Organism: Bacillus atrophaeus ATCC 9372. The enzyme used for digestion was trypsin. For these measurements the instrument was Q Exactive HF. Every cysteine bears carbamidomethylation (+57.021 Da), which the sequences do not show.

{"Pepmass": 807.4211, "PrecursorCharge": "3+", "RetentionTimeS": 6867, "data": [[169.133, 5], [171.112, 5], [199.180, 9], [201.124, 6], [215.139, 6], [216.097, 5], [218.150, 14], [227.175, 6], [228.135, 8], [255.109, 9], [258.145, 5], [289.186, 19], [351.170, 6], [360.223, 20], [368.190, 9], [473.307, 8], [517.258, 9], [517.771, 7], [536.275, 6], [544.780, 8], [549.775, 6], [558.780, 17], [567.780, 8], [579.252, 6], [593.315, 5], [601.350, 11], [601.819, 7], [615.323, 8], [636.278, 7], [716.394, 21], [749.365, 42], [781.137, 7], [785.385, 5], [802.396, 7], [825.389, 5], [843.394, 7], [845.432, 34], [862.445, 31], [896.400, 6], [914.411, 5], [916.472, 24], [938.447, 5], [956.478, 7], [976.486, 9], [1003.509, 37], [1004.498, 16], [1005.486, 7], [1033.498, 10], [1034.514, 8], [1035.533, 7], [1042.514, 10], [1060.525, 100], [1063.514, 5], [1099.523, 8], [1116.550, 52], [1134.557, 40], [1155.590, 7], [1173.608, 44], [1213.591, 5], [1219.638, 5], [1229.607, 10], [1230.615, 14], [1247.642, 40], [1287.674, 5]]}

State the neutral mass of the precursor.
A neutral mass of 2419.241 Da follows from (m/z − 1.00728) × 3.

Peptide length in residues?
24 residues long.

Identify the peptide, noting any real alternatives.
* KGDFMGILNGTIIGSAEDQLAAAK (0.99)

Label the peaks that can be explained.
y2 +AK: 218.150
y3 +A: 289.186
y4 +A: 360.223
y5 +L: 473.307
y7 +DQ: 716.394
y8 +E: 845.432
y9 +A: 916.472
y10 +S: 1003.509
y11 +G: 1060.525
y12 +I: 1173.608
b5: 579.252
b6 +G: 636.278
b7 +I: 749.365
b8 +L: 862.445
b9 +N: 976.486
b10(2+) +G: 517.258
b11 +T: 1134.557
b11(2+): 567.780
b12 +I: 1247.642
y2-NH3: 201.124
y11-H2O: 1042.514
y12-H2O: 1155.590
b4-NH3(2+): 216.097
b11-H2O: 1116.550
b11-H2O(2+): 558.780
b12-NH3: 1230.615
b12-H2O(2+): 615.323
internal GI: 171.112
internal IL-CO: 199.180
internal TI: 215.139
internal IL: 227.175
internal LN: 228.135
internal IGS: 258.145

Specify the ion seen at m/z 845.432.
Peak m/z 845.432 -> y8: the last 8 residues (EDQLAAAK), charge 1+.

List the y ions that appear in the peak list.
y2, y3, y4, y5, y7, y8, y9, y10, y11 and y12.